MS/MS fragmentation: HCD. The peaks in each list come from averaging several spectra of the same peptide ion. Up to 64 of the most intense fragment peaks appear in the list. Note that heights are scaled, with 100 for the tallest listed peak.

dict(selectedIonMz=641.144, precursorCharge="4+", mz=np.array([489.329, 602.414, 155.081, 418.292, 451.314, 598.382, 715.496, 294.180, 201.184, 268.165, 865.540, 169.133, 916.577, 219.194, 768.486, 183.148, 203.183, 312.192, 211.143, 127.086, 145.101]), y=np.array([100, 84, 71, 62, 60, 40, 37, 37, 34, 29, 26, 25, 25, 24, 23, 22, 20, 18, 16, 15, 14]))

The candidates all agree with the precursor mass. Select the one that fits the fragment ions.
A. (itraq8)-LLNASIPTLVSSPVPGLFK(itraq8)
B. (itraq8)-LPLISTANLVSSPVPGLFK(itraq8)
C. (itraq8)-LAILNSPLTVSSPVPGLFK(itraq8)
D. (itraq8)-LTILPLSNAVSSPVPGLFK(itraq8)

Which one? C, (itraq8)-LAILNSPLTVSSPVPGLFK(itraq8). Matching the b and y ions to the spectrum gives 6 for A, 5 for B, 9 for C and 5 for D.

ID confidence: 99%
Fragment matches:
127.086	int(PG-CO)
155.081	int(PG)
183.148	int(PL-CO)
211.143	int(PL)
268.165	int(PGL)
294.180	int(PVP)
312.192	int(PLT)
418.292	b1
451.314	y1
489.329	b2
598.382	y2
602.414	b3
715.496	b4
768.486	y4
865.540	y5
916.577	b6